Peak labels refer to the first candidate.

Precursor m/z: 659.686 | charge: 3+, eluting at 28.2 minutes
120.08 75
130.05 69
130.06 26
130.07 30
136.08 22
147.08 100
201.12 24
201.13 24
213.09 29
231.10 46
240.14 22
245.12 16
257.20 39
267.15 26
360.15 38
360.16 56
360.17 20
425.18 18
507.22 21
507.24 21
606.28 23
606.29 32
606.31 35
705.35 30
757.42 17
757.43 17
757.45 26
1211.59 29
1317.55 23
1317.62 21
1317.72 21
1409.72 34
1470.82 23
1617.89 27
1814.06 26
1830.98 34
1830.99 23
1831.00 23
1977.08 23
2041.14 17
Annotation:
* 147.08 = y1 +Q
* 1470.82 = y14
* 1617.89 = y15 +F
* 213.09 = b2 +DP
* 360.16 = b3 +F
* 507.22 = b4 +F
* 606.29 = b5 +V
* 1830.98 = b17
* 120.08 = immonium F
First choice: DPFFVVKGEVQKAVNTAQ [fairly confident]
PTMs: none
Theoretical neutral mass: 1976.0367 Da
Share of listed intensity explained: 32%
Bonds covered: 5 of 17
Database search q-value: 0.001
Protein: Syntaxin-6 (STX6, O43752)
Organism: Homo sapiens

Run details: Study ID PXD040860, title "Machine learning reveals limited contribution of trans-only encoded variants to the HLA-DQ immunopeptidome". Source organism: Homo sapiens. The sample: run type: fraction series; strain: IHW09072; material: HLA-homozygous B lymphoblastoid cells; medium: RPMI with 15% fetal bovine serum and sodium pyruvate; extract: HLA-DQ-bound peptides (SPVL3 antibody affinity eluate); fraction: RP-HPLC fraction 23. No protease was added before measurement. Instrument of acquisition: TripleTOF 5600.